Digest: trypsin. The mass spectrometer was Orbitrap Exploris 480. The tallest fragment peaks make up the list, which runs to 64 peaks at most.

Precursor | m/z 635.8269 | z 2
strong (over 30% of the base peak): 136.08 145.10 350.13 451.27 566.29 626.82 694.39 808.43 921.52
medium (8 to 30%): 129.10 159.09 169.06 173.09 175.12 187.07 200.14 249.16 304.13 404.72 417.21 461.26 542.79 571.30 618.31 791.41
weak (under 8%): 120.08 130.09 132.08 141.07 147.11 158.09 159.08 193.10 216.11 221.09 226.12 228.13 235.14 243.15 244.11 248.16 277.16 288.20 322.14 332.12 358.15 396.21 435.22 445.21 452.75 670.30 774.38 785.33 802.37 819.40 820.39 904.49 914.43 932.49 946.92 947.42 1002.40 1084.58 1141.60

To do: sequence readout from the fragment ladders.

Precursor m/z 635.8269, charge 2+, neutral mass 1269.639 Da.

y-ion ladder, read starting at the C-terminus, from H2O plus a proton (19.018):
y1 175.12: +156.10 = R
y2 288.20: +113.08 = L/I
y3 451.27: +163.07 = Y
y4 566.29: +115.02 = D
y5 694.39: +128.10 = K
y6 808.43: +114.04 = N
y7 921.52: +113.09 = L/I
y8 1084.58: +163.06 = Y
y9 1141.60: +57.02 = G
MH+ - last y ion: 129.05 = E

b ions: N-terminus first, starting mass one proton (1.007):
b 187.07: +186.06 = a gap, perhaps W, or A + D, or E + G
b 350.13: +163.06 = Y
b 820.39: +470.26 = an unassigned stretch
Difference between MH+ less water and the last b ion: 432.25 = an unassigned stretch

It matches EGYINKDYLR, which is 1269.635 Da by calculation. The ladders do not distinguish L from I.

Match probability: 99%
Ion assignments: {"immonium Y": 136.08, "y1-NH3": 158.09, "a2": 159.08, "b2-H2O": 169.06, "y1": 175.12, "b2": 187.07, "internal GY-CO": 193.10, "internal IN-CO": 200.14, "internal GY": 221.09, "internal IN": 228.13, "internal NK": 243.15, "internal YI-CO": 249.16, "internal YI": 277.16, "y2": 288.20, "a3": 322.14, "b3-H2O": 332.12, "b3": 350.13, "y6-NH3^2": 396.21, "y6^2": 404.72, "b4-H2O": 445.21, "y3": 451.27, "y7-NH3^2": 452.75, "y7^2": 461.26, "y8^2": 542.79, "y4": 566.29, "y9^2": 571.30, "parent-H2O^2": 626.82, "y5": 694.39, "y6-NH3": 791.41, "b7-H2O": 802.37, "y6": 808.43, "b7": 820.39, "y7-NH3": 904.49, "y7": 921.52, "y8": 1084.58, "y9": 1141.60}